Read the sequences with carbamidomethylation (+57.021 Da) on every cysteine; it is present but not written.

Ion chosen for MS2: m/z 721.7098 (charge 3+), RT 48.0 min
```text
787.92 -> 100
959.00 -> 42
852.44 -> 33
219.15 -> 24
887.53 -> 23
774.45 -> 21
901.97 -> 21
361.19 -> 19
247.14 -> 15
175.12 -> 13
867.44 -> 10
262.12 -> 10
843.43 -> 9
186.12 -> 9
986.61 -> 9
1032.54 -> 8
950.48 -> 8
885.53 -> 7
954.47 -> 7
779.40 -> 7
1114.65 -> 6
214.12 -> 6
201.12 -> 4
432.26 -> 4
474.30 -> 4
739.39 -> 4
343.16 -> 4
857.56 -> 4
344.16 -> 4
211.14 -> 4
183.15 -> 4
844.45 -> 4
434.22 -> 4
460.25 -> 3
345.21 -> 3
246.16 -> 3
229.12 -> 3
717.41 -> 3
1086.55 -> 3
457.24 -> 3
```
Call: VFNVEPGFVATERNEISVR
How sure: very strong, 99%
PTMs: none
Molecular formula: C96H151N27O30
Calculated mass: 2162.1120 Da
Error: -2.1 ppm
Share of listed intensity explained: 71%
Protein: Short chain dehydrogenase/reductase (FRAAL3042, Q0RLB9)
Position in protein: 217-235
Taxon: Frankia alni
Fragment ions: 175.12 is y1; 186.12 is NV-CO internal; 201.12 is IS internal; 214.12 is NV internal; 219.15 is a2; 229.12 is VE internal; 247.14 is b2; 262.12 is FN internal; 343.16 is NVE internal; 344.16 is b3-NH3; 361.19 is b3; 432.26 is a4; 460.25 is b4; 474.30 is y4; 739.39 is y13²⁺; 779.40 is y14-NH3²⁺; 787.92 is y14²⁺; 843.43 is y15-H2O²⁺; 852.44 is y15²⁺; 950.48 is y17-NH3²⁺; 959.00 is y17²⁺; 1032.54 is y18²⁺; 1086.55 is y9-NH3

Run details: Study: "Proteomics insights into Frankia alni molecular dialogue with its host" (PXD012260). Sample organism: Frankia alni ACN14a. Experimental condition: strain: ACN14a. Protein digestion was performed with trypsin. Instrument of acquisition: Q Exactive.